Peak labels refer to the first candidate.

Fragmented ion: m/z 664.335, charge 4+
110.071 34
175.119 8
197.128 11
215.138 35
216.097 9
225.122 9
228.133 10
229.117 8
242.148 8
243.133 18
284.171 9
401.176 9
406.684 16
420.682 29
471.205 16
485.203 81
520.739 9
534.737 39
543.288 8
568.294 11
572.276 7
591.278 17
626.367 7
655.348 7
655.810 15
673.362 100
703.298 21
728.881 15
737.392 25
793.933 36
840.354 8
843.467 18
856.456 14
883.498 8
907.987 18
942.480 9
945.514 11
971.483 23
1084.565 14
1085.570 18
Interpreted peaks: 175.119 y1 +R | 568.294 y10(2+) | 673.362 y12(2+) +PL | 737.392 y13(2+) +Q | 793.933 y14(2+) +L | 843.467 y15(2+) +V | 907.987 y16(2+) +E | 401.176 b3 +RED | 703.298 b6 +QSS | 840.354 b7 +H | 420.682 b7(2+) | 485.203 b8(2+) +E | 534.737 b9(2+) +V | 591.278 b10(2+) +L | 728.881 y13-17(2+) | 216.097 QS internal | 229.117 EV internal | 242.148 LQ internal | 110.071 immonium H
Best hit: REDQSSHEVLQPLLSSSEGRPFR
Estimated probability: 90%
Could also be: none close
PTMs: none | Calculated mass: 2653.3208 Da | Explained intensity: 64% | Organism: Homo sapiens | Neutral mass: 2653.311 Da | Residues the ladder does not order: R1-D3, Q4-S6, P12-L13, L14-F22

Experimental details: The sample originates from Homo sapiens. The sample: strain: HEK293; material: cells; extract: total proteome; method: SILAC labelling; fraction: 09. enzyme=trypsin. Peptides were fragmented with HCD.